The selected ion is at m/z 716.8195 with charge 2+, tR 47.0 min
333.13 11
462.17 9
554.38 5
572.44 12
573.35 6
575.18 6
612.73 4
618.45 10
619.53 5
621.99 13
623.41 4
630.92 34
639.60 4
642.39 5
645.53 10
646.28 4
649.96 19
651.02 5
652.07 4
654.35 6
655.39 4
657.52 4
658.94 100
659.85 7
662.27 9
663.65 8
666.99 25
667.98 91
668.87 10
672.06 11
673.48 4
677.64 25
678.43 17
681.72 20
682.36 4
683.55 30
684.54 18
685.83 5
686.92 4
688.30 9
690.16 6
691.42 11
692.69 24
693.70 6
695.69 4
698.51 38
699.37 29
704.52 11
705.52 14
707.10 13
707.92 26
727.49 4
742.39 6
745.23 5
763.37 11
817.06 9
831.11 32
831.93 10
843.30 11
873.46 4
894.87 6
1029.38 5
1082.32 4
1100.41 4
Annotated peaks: 333.13 [y(3)] | 462.17 [y(4)] | 575.18 [y(5)] | 630.92 [y(12)++] | 667.98 [p-H3PO4++] | 691.42 [b(8)] | 707.92 [p-H2O++] | 742.39 [y(6)] | 745.23 [y(7)-H3PO4] | 843.30 [y(7)] | 873.46 [b(10)-H3PO4] | 1029.38 [y(9)] | 1082.32 [b(11)-H2O] | 1100.41 [b(11)]
Candidates, best first:
  TASGSSVTS[Phospho]LEGTR (60%)
  TASGSS[Phospho]VTSLEGTR (25%)
  TASGSSVT[Phospho]SLEGTR (5%)
Neutral mass: 1431.624 Da

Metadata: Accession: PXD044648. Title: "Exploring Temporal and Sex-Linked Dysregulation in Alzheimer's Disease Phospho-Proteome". The biological material was derived from Mus musculus. The sample: material: hippocampus; time: 9 months of age; extract: TiO2-enriched phosphopeptides. Digestion enzyme: trypsin. The spectra come from LTQ Orbitrap Elite, and fragmentation was by CID. The fragment scans are low resolution (about ±0.5 m/z).